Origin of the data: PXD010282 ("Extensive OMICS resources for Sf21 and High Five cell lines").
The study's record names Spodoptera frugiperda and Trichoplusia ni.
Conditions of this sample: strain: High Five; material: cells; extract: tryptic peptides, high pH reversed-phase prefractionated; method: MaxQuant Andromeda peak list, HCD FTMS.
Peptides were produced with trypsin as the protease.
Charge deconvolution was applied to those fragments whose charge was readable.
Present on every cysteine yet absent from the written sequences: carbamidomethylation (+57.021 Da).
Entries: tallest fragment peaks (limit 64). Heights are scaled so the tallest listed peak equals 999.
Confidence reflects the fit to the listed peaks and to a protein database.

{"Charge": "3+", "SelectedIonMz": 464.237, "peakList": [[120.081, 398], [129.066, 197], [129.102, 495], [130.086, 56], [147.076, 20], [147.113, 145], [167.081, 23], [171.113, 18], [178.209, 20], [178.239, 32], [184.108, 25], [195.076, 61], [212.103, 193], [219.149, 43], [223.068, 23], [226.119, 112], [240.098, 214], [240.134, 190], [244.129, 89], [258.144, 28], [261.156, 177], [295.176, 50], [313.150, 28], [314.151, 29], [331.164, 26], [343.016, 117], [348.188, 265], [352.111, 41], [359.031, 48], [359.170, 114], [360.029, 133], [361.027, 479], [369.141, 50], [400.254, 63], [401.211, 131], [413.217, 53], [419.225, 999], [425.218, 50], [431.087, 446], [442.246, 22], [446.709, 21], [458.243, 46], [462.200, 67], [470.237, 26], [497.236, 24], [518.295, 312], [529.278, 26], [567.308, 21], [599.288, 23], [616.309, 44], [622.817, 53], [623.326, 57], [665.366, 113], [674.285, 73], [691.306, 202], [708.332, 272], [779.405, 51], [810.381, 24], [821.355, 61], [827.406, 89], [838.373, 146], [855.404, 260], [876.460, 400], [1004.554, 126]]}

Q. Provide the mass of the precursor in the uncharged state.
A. Result 1389.689 Da; calc: (m/z − 1.00728) × 3.

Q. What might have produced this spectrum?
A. EQEKPNFVASNK
Chance of being right: 99%

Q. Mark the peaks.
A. y1 at 147.113; y2 at 261.156; y3 at 348.188; y4 at 419.225; y5 at 518.295; y6 at 665.366; y7 at 779.405; y8 at 876.460; y9 at 1004.554; y10++ at 567.308; y1-H2O at 129.102; y1-NH3 at 130.086; y2-NH3 at 244.129; y3-NH3 at 331.164; y4-H2O at 401.211; y11-NH3++ at 622.817; b2-H2O at 240.098; b3-H2O at 369.141; b4-H2O at 497.236; b6-H2O at 708.332; b7-H2O at 855.404; VA internal at 171.113; PN-CO internal at 184.108; PN internal at 212.103; EK-H2O internal at 240.134; EK internal at 258.144; PNF internal at 359.170; PNFV internal at 458.243; PNFVA internal at 529.278; PNFVAS internal at 616.309; imm. F at 120.081

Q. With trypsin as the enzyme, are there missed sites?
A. No missed cleavages.

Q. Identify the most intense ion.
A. You are looking at y4 at m/z 419.225, which corresponds to the last 4 residues (ASNK), charge 1+.

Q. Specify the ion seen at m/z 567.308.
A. m/z 567.308 is y10++: the last 10 residues (EKPNFVASNK), charge 2+.

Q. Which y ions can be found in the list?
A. y1, y2, y3, y4, y5, y6, y7, y8, y9 and y10.